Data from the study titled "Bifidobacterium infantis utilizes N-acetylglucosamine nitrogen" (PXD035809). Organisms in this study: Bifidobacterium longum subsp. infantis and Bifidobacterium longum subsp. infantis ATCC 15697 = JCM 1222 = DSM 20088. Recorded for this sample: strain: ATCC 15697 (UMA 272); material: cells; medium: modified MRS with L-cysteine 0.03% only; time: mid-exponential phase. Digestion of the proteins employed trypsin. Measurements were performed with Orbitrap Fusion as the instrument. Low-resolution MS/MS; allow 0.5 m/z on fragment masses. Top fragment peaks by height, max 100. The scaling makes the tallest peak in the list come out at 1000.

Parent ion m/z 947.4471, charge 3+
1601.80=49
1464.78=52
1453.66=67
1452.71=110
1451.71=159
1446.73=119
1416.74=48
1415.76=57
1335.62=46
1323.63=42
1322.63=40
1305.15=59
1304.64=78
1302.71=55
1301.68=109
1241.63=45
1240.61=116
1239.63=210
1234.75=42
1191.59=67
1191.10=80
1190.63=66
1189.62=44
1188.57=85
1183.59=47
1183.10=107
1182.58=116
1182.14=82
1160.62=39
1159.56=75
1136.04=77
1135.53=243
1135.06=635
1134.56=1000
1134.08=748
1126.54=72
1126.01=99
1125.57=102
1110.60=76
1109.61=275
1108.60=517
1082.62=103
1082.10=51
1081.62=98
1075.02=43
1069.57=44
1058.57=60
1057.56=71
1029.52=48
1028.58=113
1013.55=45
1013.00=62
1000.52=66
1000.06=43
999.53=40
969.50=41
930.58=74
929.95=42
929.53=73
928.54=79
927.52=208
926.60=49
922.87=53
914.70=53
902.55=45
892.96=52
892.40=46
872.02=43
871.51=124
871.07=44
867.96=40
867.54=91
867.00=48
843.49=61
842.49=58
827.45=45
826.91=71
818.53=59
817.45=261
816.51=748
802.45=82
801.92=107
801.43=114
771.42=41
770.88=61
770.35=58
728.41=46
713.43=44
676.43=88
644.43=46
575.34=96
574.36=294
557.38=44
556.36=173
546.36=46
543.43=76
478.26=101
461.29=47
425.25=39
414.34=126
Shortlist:
1) TMDLLPGDITMLNWMYEPQIDESK [near certain, 99%]
Intensity explained: 44% | Bond coverage: 12 of 23 | Species: Bifidobacterium longum | Residues the ladder does not order: T1-L4, P6-G7, I9-T10, Y16-E17, P18-I20, D21-K24
Fragment ions: 478.26 y(4), 556.36 b(5)-H2O, 557.38 b(5)-H2O iso1, 574.36 b(5), 575.34 b(5) iso1, 713.43 y(11)++, 728.41 b(7), 801.43 b(14)++, 816.51 y(7), 817.45 y(7) iso1, 826.91 y(13)++, 843.49 b(8), 867.00 b(15)++, 927.52 y(8)-H2O, 999.53 y(16)++, 1013.00 b(17)++, 1057.56 b(10), 1058.57 b(10) iso1, 1108.60 y(9), 1109.61 y(9) iso1, 1134.08 y(19)++, 1188.57 b(11), 1189.62 b(11) iso1, 1190.63 y(20)++, 1239.63 y(10), 1240.61 y(10) iso1, 1301.68 b(12), 1302.71 b(12) iso1, 1415.76 b(13), 1416.74 b(13) iso1, 1601.80 b(14)